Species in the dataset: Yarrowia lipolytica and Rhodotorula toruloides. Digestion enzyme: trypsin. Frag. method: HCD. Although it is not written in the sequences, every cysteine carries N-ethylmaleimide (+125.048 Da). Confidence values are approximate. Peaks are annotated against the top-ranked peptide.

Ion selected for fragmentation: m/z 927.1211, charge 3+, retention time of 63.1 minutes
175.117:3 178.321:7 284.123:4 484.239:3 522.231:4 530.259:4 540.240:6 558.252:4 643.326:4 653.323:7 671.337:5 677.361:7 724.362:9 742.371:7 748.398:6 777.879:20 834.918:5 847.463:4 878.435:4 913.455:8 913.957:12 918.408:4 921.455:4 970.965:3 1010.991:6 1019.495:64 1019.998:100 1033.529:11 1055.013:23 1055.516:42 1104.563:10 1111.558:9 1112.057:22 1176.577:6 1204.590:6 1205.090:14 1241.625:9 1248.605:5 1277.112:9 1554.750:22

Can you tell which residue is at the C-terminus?
Arginine (R).

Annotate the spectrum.
ion	m/z
y1	175.117
y5	677.361
y6	748.398
y7	847.463
y9	1033.529
y10	1104.563
y11	1241.625
y14	1554.750
y14^2	777.879
y17^2	913.455
y18^2	970.965
y19^2	1019.495
y20^2	1055.013
y21^2	1111.558
y23^2	1204.590
b7	558.252
b8	671.337
b9	742.371
y19-NH3^2	1010.991
b7-H2O	540.240
b8-H2O	653.323
b9-H2O	724.362
a7	530.259
int. APD	284.123
int. PDASL	484.239
int. PTDHA	522.231
y17^2 13C	913.957
y19^2 13C	1019.998
y20^2 13C	1055.516
y21^2 13C	1112.057
y23^2 13C	1205.090

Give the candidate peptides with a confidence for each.
AGVGSGELAPDASLPTDHAGEVAPEYIR
Assignment confidence: firm, 99%
Other candidates: n/a

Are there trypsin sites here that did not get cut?
Zero.

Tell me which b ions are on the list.
b7, b8 and b9.

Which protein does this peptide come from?
RHTO0S06e08416g1_1 (RHTO0S_06e08416g, A0A061AXN8, Rhodotorula toruloides), residues 1069 to 1096; it is shared, with other genes numbering 2.

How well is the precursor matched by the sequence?
Theoretical m/z = 927.1226, thus error = -1.6 ppm.